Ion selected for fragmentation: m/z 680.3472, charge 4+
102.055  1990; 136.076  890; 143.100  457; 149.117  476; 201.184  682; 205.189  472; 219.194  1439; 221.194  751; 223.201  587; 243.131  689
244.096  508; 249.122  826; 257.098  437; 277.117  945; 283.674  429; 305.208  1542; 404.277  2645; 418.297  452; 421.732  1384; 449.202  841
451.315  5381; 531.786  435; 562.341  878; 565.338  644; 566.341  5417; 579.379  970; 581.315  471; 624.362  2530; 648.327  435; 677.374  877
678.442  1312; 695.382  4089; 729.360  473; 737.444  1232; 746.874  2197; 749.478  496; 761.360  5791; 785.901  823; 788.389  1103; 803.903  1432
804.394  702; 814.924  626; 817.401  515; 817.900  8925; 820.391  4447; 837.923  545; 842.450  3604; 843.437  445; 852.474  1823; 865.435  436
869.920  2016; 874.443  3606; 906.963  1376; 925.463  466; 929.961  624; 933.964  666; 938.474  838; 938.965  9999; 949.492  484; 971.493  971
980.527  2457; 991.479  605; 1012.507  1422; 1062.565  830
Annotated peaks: y1 +K[iTRAQ8plex] at 451.315, y2 +D at 566.341, y2++ at 283.674, y3 +E at 695.382, y4 +F at 842.450, y4++ at 421.732, y5 +E at 971.493, y10++ at 746.874, y11++ +M[Oxidation] at 820.391, y12++ +V at 869.920, b1 +[iTRAQ8plex]-V at 404.277, b3 +YG at 624.362, b4 +L at 737.444, b5 +D at 852.474, b6 +Q at 980.527, y3-H2O at 677.374, y11-CH4SO++ at 788.389, y12-CH4SO++ at 837.923, b7-NH3 at 1062.565, internal LE at 243.131, internal EF-CO at 249.122, internal EF at 277.117, internal YGLD at 449.202, imm E at 102.055, imm Y at 136.076, tag ion at 305.208
ID: [iTRAQ8plex]-VYGLDQVM[Oxidation]SGELLEFEDK[iTRAQ8plex], carrying a sodium ion in place of a proton (+21.982 Da) at an undetermined site
Probability correct: 0.90
Protein: ATP synthase subunit alpha, chloroplastic (atpA, A0T0F1) | Species: Phaeodactylum tricornutum

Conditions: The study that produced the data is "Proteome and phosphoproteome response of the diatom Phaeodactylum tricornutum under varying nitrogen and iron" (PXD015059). In terms of species, the sample is from Phaeodactylum tricornutum. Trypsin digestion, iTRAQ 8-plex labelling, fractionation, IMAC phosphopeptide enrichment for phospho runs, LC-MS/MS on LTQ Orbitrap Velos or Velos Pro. The sample: material: cells. The proteins were cleaved with trypsin. Measured on LTQ Orbitrap Velos.